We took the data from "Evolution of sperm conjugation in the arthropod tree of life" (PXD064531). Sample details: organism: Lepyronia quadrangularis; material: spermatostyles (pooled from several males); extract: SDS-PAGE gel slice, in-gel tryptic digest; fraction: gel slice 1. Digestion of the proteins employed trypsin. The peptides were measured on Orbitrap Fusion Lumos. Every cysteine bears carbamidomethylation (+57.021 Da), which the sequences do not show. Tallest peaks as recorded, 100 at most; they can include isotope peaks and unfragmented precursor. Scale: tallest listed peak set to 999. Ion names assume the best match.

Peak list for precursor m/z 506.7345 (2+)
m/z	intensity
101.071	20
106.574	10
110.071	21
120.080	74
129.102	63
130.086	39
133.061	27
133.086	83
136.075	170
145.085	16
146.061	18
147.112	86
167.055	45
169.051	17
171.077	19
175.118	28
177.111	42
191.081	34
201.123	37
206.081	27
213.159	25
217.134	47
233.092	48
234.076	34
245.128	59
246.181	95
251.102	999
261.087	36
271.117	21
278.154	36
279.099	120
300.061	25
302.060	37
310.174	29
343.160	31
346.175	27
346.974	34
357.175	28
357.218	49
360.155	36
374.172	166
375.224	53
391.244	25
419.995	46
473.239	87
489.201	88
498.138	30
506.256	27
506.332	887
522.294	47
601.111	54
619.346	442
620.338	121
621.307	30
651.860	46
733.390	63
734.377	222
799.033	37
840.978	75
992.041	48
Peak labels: immonium F 120.080, y1-H2O 129.102, y1-NH3 130.086, immonium Y 136.075, y1 147.112, int. PF-CO 217.134, int. PF 245.128, y2 246.181, a2 251.102, b2-H2O 261.087, b2 279.099, y5++ 310.174, y3-H2O 357.218, int. DPF 360.155, int. PFE 374.172, y3 375.224, int. PFEV 473.239, int. DPFE 489.201, y4 522.294, y5 619.346, y6 734.377
Candidate: DYDPFEVK [firm]
PTMs: none
Elemental formula: C47H65N9O16
Mass error: -0.5 ppm
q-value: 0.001
Residues the ladder does not order: D1-Y2